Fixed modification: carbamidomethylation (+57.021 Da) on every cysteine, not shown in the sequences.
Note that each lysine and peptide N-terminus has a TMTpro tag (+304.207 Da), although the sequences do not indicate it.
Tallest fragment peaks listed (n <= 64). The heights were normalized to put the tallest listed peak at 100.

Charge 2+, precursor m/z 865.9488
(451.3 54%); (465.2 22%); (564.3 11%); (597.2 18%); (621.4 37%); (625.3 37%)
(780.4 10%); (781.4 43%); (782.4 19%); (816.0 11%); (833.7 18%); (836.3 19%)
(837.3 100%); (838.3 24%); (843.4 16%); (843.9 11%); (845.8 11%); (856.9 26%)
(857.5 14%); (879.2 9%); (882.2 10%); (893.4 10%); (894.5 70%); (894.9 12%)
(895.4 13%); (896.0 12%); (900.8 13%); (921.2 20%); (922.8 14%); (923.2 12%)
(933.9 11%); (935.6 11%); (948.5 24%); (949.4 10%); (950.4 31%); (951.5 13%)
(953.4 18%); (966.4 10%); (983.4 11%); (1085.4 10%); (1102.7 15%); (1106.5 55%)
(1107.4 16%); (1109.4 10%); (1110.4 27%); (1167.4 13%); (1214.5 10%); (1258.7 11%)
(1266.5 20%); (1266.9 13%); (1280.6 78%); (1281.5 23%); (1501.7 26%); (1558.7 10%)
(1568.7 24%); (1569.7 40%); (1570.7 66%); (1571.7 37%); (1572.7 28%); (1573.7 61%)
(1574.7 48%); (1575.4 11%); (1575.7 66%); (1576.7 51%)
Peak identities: y1 at 451.3, y2 at 564.3, y3 at 621.4, y4 at 781.4, y5 at 894.5, y7 at 1106.5, y8 at 1266.5, b1 at 465.2, b2 at 625.3, b4 at 837.3, b5 at 950.4, b6 at 1110.4, b7 at 1167.4, b8 at 1280.6, a2 at 597.2, precursor-18^2 at 856.9, y4 13C at 782.4, b4 13C at 838.3, b5 13C at 951.5, y7 13C at 1107.4, b8 13C at 1281.5
Sequences that fit:
1) CCPDICGIK (confidence 99%)
Mods: only the fixed ones
Calculated mass: 1729.8811 Da
Error: +1.1 ppm
Matched intensity: 46%

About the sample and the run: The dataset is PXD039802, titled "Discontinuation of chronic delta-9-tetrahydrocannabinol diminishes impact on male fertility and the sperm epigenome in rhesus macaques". The biological source of the sample is Macaca mulatta. Experimental condition: run type: fraction series; material: seminal fluid; mixed conditions: pre-THC, moderate THC, heavy THC and post-discontinuation samples plus pooled reference. The protein sample was treated with trypsin for digestion. Instrument of acquisition: Orbitrap Fusion. Fragment tolerance: 0.5 m/z.